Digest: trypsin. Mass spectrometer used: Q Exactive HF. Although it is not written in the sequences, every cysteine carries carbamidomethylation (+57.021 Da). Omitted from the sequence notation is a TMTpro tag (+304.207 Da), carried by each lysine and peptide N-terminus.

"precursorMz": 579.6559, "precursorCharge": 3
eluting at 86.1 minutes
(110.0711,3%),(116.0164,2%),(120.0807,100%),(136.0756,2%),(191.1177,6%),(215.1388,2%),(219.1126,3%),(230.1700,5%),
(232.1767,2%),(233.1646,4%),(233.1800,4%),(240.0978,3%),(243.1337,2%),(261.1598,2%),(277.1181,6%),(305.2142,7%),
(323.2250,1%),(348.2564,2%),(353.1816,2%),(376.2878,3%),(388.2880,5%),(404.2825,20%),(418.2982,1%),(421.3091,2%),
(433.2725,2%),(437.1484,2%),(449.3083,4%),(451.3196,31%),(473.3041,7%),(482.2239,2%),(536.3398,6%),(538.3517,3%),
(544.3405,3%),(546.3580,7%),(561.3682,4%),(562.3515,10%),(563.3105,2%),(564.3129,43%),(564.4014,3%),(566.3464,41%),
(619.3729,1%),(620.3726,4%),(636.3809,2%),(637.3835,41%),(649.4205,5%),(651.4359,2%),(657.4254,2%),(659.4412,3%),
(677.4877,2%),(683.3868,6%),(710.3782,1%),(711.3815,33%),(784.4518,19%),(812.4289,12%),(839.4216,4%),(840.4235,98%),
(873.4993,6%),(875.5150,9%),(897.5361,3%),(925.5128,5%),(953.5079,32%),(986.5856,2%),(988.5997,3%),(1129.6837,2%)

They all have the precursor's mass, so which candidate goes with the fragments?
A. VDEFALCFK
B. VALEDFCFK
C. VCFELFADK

(C)
The b and y ion matches total 2 for A, 2 for B and 10 for C.

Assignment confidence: firm, 99%
Peak labels: {"451.3196": "y1", "566.3464": "y2", "637.3835": "y3", "784.4518": "y4", "897.5361": "y5", "404.2825": "b1", "564.3129": "b2", "711.3815": "b3", "840.4235": "b4", "953.5079": "b5", "619.3729": "y3-H2O", "376.2878": "a1", "683.3868": "a3", "812.4289": "a4", "925.5128": "a5", "191.1177": "int(FA-CO)", "215.1388": "int(EL-CO)", "219.1126": "int(FA)", "233.1646": "int(LF-CO)", "243.1337": "int(EL)", "261.1598": "int(LF)", "277.1181": "int(FE)", "437.1484": "int(CFE)", "120.0807": "imm(F)", "305.2142": "whole tag"}